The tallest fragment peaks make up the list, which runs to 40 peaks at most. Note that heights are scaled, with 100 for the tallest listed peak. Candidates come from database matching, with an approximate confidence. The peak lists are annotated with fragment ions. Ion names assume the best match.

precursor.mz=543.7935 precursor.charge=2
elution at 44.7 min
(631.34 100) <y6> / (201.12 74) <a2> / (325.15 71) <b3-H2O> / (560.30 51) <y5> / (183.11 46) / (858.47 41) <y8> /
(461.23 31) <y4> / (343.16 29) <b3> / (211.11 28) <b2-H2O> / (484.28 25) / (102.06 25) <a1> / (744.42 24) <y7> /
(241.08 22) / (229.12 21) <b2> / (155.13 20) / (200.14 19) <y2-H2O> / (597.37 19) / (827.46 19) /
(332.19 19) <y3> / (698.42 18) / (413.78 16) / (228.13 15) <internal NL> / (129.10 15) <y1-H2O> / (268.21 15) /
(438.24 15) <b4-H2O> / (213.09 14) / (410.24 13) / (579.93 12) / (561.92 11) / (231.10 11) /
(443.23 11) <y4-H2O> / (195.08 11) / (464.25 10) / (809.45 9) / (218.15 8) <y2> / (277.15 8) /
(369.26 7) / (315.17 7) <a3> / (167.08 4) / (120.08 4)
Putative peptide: EVNLAVQ[+0.9840]NAK (0.98)
Modifications: deamidation on Q7 | Chemical formula: C46H79N13O17 | Intensity explained: 66% | Bonds covered: 7 of 9 | Protein: 4-trimethylaminobutyraldehyde dehydrogenase (ALDH9A1, P49189) | Position in protein: 50-59 | Species: Homo sapiens | Observed mass: 1085.572 Da

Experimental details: The origin of the sample is Homo sapiens. The protease used was trypsin. For these spectra the fragmentation method was HCD.